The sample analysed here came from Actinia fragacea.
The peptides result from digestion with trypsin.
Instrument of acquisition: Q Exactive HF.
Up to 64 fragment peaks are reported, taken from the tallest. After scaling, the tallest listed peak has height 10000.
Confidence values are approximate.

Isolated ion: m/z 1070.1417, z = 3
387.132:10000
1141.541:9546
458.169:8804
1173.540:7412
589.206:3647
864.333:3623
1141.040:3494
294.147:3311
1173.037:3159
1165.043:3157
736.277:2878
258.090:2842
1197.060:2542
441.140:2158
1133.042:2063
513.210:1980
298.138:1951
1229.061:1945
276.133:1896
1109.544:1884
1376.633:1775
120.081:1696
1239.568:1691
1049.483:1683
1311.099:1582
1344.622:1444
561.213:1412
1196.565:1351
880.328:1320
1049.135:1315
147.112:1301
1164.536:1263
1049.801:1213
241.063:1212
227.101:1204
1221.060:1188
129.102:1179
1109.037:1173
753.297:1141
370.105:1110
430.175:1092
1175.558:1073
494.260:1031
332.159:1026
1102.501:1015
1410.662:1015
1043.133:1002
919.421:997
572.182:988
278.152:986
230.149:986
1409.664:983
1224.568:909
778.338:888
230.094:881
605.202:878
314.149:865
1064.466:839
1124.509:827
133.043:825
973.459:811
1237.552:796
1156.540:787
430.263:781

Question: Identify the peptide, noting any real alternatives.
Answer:
1. C[Carbamidomethyl]PEAMFQPSFLGM[Oxidation]ESAGIHETTYNSIM[Oxidation]K (0.99)

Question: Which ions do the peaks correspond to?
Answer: 120.081 (F immonium), 129.102 (y1-H2O+), 133.043 (a1+), 147.112 (y1+), 227.101 (int PE), 230.094 (a2+), 230.149 (y2-CH4SO+), 258.090 (b2+), 276.133 (int FQ), 294.147 (y2+), 298.138 (int PEA), 314.149 (int PSF-H2O), 332.159 (int PSF), 387.132 (b3+), 430.175 (a4+), 430.263 (y4-CH4SO+), 458.169 (b4+), 494.260 (y4+), 561.213 (a5+), 589.206 (b5+), 736.277 (b6+), 864.333 (b7+), 973.459 (y8+), 1064.466 (prec-NH3+++), 1102.501 (y9+), 1124.509 (y20++), 1141.040 (y21-CH4SO++), 1164.536 (y21-NH3++), 1165.043 (y21-NH3++ 13C), 1173.037 (y21++), 1173.540 (y21++ 13C), 1175.558 (y10-CH4SO+), 1239.568 (y10+), 1409.664 (y12+), 1410.662 (y12+ 13C)

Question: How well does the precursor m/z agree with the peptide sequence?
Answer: With a calculated m/z of 1070.1413, the error comes to +0.4 ppm.

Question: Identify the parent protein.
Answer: Actin, cytoplasmic-like (LOC116305986, A0A6P8IXP3, Actinia tenebrosa), residues 258 to 285.